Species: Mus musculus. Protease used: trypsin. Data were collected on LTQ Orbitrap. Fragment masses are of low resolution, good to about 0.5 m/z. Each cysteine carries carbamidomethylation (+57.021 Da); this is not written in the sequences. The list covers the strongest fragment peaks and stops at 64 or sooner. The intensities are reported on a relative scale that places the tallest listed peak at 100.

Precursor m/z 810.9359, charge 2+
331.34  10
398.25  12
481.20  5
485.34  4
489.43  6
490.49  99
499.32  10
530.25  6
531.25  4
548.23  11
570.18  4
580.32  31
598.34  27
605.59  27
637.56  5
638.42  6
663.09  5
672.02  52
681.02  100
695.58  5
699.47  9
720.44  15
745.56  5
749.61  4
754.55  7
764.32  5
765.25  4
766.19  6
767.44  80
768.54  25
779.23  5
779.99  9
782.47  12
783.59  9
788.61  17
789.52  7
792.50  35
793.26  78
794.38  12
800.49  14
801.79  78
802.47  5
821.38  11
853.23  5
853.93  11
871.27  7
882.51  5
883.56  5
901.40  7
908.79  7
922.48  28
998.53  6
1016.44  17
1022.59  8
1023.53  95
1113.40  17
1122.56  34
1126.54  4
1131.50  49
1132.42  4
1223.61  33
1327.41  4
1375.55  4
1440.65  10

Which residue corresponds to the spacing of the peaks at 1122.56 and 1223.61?
Peak-to-peak difference 101.05; matches threonine (T), residue mass 101.05.

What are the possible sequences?
IFHTVTTTDDPVIR(+6)
How sure: 0.99

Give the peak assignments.
b3+	398.25
b4-H2O+	481.20
y4+	490.49
b4+	499.32
b5-H2O+	580.32
b5+	598.34
y12-H2O++	672.02
y12++	681.02
b6+	699.47
y6+	720.44
y13++	754.55
b7-H2O+	782.47
b7+	800.49
prec-H2O++	801.79
y7+	821.38
b8+	901.40
y8+	922.48
b9-H2O+	998.53
b9+	1016.44
y9+	1023.53
y10+	1122.56
b10+	1131.50
b10+ 13C	1132.42
y11+	1223.61
b13+	1440.65

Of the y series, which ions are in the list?
y4, y6, y7, y8, y9, y10, y11, y12 and y13.